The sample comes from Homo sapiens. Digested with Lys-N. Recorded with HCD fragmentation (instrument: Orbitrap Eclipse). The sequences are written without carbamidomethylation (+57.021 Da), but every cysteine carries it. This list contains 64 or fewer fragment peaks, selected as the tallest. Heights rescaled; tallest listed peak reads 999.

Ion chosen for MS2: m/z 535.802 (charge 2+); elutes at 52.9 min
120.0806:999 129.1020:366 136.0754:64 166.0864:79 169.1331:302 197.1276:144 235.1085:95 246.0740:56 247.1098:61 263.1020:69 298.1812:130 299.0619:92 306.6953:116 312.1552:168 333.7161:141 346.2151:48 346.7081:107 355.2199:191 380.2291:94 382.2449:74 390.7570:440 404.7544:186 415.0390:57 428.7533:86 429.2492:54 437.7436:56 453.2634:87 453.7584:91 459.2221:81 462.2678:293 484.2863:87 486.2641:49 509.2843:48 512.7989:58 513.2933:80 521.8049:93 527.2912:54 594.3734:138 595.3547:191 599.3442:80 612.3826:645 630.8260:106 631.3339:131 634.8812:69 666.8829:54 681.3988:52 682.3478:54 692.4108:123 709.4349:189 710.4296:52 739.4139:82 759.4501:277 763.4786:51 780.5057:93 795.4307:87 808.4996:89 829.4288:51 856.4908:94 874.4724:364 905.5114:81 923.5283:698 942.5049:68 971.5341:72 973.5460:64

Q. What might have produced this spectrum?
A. KLRVDPVN[-17.0265]F - probable

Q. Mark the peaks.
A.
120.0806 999 imm. F
129.1020 366 unknown
136.0754 64 unknown
166.0864 79 y1
169.1331 302 int. PV-28
197.1276 144 int. PV
235.1085 95 unknown
246.0740 56 y2-17
247.1098 61 unknown
263.1020 69 y2
298.1812 130 b5-17(2+)
299.0619 92 unknown
306.6953 116 b5(2+)
312.1552 168 int. VDP
333.7161 141 unknown
346.2151 48 b6-18(2+)
346.7081 107 b6-17(2+)
355.2199 191 b6(2+)
380.2291 94 unknown
382.2449 74 unknown
390.7570 440 unknown
404.7544 186 b7(2+)
415.0390 57 unknown
428.7533 86 unknown
429.2492 54 unknown
437.7436 56 unknown
453.2634 87 b8(2+)
453.7584 91 unknown
459.2221 81 y4
462.2678 293 unknown
484.2863 87 int. LRVD
486.2641 49 unknown
509.2843 48 unknown
512.7989 58 unknown
513.2933 80 unknown
521.8049 93 unknown
527.2912 54 parent-17(2+)
594.3734 138 b5-18
595.3547 191 b5-17
599.3442 80 unknown
612.3826 645 b5
630.8260 106 unknown
631.3339 131 unknown
634.8812 69 unknown
666.8829 54 unknown
681.3988 52 unknown
682.3478 54 unknown
692.4108 123 b6-17
709.4349 189 b6
710.4296 52 unknown
739.4139 82 unknown
759.4501 277 unknown
763.4786 51 unknown
780.5057 93 a7
795.4307 87 unknown
808.4996 89 b7
829.4288 51 y7
856.4908 94 unknown
874.4724 364 unknown
905.5114 81 b8
923.5283 698 unknown
942.5049 68 y8
971.5341 72 unknown
973.5460 64 unknown